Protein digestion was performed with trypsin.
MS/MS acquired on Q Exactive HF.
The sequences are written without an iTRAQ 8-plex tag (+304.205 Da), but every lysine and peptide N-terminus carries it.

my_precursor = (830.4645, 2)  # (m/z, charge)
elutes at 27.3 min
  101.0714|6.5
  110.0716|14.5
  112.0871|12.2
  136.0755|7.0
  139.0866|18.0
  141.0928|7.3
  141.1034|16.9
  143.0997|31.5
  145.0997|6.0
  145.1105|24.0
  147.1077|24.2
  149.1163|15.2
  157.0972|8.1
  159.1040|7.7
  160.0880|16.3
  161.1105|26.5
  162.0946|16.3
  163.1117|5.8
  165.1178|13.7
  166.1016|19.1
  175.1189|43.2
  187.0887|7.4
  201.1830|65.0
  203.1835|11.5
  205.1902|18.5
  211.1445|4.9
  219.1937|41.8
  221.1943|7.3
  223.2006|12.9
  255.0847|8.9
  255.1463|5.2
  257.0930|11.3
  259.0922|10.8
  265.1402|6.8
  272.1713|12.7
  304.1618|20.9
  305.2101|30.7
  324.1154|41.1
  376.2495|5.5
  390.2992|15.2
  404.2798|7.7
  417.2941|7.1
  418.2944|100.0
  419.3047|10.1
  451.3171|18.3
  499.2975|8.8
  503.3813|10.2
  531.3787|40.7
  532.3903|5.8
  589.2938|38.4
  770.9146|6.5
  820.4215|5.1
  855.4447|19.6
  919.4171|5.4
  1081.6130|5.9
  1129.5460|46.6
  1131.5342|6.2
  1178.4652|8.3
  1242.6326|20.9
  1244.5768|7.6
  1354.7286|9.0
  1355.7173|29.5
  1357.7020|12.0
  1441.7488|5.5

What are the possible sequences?
LLPLSQDGVEER
Confidence: 99%
Other possibilities: none close

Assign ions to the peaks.
101.07: immonium Q
112.09: immonium R-NH3
175.12: y1
304.16: y2
305.21: tag ion
390.30: a1
418.29: b1
503.38: a2
531.38: b2
589.29: y5
919.42: y8
1129.55: y10
1242.63: y11

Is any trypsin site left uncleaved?
No, none.

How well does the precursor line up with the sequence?
A theoretical m/z of 830.4646 puts the error at -0.1 ppm.

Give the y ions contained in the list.
y1, y2, y5, y8, y10 and y11.

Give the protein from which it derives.
Nuclear pore complex protein Nup93 (A0A3Q1G766), residues 720 to 731.